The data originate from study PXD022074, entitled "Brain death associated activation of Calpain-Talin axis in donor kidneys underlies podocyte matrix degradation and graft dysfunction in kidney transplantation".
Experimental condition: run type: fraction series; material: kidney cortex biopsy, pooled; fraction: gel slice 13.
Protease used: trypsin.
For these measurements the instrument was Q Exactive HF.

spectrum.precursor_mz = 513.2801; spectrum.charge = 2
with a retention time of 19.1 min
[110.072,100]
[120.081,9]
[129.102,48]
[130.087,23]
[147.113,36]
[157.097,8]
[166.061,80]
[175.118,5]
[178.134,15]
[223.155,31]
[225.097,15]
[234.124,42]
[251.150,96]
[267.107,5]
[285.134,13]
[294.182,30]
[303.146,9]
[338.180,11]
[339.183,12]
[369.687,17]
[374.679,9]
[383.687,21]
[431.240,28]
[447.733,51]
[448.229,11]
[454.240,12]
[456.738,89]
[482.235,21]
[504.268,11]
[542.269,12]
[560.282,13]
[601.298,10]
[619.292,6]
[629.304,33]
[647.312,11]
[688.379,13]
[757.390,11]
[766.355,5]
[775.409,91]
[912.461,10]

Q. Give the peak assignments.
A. {"y1": 147.113, "y2": 294.182, "y3": 431.240, "y4": 560.282, "y5": 688.379, "y6": 775.409, "y7": 912.461, "y7++": 456.738, "b2": 251.150, "b3": 338.180, "y1-H2O": 129.102, "y1-NH3": 130.087, "y4-H2O": 542.269, "y7-H2O++": 447.733, "y7-NH3++": 448.229, "a2": 223.155, "int. HS": 225.097, "int. EH": 267.107, "int. HF": 285.134, "int. HSKE": 482.235, "Imm-H": 110.072, "Imm-F": 120.081}

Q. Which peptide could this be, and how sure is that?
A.
- IHSKEHFK [confident]

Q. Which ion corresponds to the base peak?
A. The peak at m/z 110.072 comes from Imm-H, that is, the immonium ion of histidine.